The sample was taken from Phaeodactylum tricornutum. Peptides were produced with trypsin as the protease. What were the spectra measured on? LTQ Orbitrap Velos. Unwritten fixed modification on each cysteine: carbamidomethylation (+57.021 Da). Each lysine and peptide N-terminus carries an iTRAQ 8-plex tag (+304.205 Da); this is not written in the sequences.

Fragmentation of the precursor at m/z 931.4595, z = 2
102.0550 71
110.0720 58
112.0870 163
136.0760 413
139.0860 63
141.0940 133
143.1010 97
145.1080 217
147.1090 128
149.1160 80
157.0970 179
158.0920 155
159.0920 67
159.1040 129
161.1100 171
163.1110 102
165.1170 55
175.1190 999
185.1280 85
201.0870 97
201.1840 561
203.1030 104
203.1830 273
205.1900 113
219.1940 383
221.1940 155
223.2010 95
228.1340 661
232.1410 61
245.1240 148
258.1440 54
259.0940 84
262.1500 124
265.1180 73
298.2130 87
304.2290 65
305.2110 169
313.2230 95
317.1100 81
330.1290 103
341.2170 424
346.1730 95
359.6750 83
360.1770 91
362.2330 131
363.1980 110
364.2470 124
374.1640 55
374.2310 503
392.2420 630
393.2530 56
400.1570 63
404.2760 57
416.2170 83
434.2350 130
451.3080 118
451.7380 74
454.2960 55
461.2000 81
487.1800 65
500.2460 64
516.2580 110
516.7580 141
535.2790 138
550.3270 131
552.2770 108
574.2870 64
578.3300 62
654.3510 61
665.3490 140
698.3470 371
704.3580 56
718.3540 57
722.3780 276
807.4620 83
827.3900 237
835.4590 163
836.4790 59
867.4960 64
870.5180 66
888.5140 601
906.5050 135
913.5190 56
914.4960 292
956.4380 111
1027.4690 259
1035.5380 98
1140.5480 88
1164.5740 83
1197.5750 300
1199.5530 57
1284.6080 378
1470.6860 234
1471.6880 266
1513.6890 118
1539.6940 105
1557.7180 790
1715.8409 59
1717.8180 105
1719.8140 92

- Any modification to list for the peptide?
  No, none.

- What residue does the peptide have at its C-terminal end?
  The residue is arginine (R).

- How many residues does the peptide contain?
  Number of residues: 14.

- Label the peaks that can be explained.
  {"y1 +R": 175.12, "y2 +S": 262.15, "y3 +T": 363.20, "y4 +A": 434.24, "y5 +T": 535.28, "y6 +Y": 698.35, "y7 +E": 827.39, "y8 +E": 956.44, "y9 +A": 1027.47, "y10 +I": 1140.55, "y11 +G": 1197.58, "y12 +S": 1284.61, "y13 +W": 1470.69, "b1 +S": 392.24, "b2 +W": 578.33, "b3 +S": 665.35, "b4 +G": 722.38, "b5 +I": 835.46, "b6 +A": 906.51, "b7 +E": 1035.54, "b8 +E": 1164.57, "y1-NH3": 158.09, "y2-NH3": 245.12, "y3-NH3": 346.17, "y4-H2O": 416.22, "b4-H2O": 704.36, "a1": 364.25, "a2": 550.33, "a5": 807.46, "internal SGI": 258.14, "internal AEE": 330.13, "immonium E": 102.06, "immonium R-NH3": 112.09, "immonium Y": 136.08, "immonium W": 159.09, "cleaved tag": 305.21, "y13 13C": 1471.69}

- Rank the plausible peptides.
  SWSGIAEEYTATSR [99%]

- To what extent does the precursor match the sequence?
  Against the calculated m/z of 931.4653, the error is -6.2 ppm.